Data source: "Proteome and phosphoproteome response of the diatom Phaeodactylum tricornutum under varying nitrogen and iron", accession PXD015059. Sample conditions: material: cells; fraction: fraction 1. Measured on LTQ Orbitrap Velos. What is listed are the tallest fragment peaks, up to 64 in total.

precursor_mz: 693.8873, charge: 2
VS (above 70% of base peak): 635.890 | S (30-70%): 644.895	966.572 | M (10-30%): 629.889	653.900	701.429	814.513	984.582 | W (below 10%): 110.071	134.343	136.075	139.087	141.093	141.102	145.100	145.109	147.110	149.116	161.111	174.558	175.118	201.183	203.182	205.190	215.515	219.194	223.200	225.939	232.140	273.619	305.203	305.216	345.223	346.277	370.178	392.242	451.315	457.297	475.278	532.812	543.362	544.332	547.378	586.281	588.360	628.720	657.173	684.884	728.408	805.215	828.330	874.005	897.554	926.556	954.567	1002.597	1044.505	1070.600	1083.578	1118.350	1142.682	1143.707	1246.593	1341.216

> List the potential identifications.
[iTRAQ8plex]-ST[Phospho]IGTVVLGR
Estimated probability: 95%
Competing matches: none

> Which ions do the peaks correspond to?
175.118: y1; 232.140: y2; 305.216: cleaved tag; 345.223: y3; 392.242: b1; 475.278: b2-H3PO4; 543.362: y5; 588.360: b3-H3PO4; 644.895: precursor-H3PO4++; 684.884: precursor-H2O++; 701.429: y7; 814.513: y8; 897.554: y9-H3PO4